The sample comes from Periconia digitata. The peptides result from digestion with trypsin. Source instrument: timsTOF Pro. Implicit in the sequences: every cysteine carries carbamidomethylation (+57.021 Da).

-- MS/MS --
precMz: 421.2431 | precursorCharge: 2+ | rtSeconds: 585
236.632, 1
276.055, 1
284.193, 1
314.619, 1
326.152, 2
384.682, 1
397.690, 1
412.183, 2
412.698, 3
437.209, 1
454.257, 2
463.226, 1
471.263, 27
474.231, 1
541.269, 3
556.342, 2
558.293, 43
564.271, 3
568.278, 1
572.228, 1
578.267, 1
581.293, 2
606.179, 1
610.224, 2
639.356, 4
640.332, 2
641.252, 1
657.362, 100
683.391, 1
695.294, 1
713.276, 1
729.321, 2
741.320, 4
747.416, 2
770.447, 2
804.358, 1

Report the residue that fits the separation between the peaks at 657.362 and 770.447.
The spacing of 113.085 matches leucine or isoleucine (L/I), whose residue mass is 113.084.

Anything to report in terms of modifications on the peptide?
Nope.

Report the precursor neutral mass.
840.472 Da, which is the difference m/z − 1.00728 multiplied by 2.

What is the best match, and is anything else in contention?
AIVSPAQR
Assignment confidence: high, 99%
Alternative assignments: n/a

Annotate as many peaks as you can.
284.193 = b3, 471.263 = y4, 541.269 = y5-NH3, 558.293 = y5, 639.356 = y6-H2O, 640.332 = y6-NH3, 657.362 = y6, 770.447 = y7